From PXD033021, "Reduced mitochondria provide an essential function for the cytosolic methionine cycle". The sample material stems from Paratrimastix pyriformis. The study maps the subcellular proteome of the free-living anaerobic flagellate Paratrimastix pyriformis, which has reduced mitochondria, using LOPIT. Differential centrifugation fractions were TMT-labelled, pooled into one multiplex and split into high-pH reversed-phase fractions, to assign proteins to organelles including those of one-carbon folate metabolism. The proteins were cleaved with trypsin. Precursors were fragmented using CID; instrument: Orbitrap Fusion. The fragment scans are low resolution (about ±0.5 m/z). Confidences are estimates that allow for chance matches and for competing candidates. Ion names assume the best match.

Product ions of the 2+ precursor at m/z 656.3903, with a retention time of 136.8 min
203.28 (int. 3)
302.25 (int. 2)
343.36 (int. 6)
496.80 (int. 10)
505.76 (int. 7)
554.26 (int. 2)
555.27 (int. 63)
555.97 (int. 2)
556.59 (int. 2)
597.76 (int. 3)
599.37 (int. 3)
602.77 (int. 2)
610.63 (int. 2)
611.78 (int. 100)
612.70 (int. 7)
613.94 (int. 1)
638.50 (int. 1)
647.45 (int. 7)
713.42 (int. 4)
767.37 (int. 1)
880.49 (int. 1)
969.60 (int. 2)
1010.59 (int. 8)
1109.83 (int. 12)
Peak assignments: y2 203.28, y3 302.25, b1 343.36, y6 599.37, precursor-H2O^2 647.45, b5 713.42, y10 969.60, b8 1010.59, b9 1109.83
Best candidate: [+229.1629]-LPGDTPSIVIA
Est. probability: 99%
Mods: a TMT 6/10/11-plex tag on the N-terminus; Mass error: +0.9 ppm; Cleavages seen: 4 of 10; From protein: valine--tRNA ligase (PAPYR_5117, A0ABQ8UM49); Protein's organism: Paratrimastix pyriformis